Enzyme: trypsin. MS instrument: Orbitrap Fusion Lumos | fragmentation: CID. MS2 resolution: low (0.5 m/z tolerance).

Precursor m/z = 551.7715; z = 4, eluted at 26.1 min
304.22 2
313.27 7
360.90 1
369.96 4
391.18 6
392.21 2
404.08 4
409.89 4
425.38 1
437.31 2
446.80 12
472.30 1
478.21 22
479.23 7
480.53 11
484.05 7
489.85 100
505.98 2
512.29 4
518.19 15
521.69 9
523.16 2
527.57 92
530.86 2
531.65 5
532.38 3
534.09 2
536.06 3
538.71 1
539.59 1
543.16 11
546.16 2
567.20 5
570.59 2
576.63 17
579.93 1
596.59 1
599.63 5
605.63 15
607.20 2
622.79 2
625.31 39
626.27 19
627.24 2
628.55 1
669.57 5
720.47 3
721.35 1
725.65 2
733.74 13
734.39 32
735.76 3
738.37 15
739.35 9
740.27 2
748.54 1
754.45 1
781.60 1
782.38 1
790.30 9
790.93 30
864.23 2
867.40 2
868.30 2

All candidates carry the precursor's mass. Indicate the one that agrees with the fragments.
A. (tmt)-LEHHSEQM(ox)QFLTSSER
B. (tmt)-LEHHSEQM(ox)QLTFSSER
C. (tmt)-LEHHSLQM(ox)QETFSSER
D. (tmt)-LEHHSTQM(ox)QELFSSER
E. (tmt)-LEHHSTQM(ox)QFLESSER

(tmt)-LEHHSTQM(ox)QELFSSER, choice D.

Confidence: 99%
Peaks accounted for: b10^3 = 489.85; b11^3 = 527.57; y5 = 625.31; y4 = 478.21; y5 isotope = 626.27; b12^3 = 576.63; b8^2 or b13^3 = 605.63; y6 = 738.37; b10^2 = 733.74; b9^3 = 446.80; b11^2 = 790.30; y4 isotope = 479.23; y5^2 = 313.27; y3 = 391.18; b9^2 = 669.57; y5-18 = 607.20; y2 = 304.22; y3 isotope = 392.21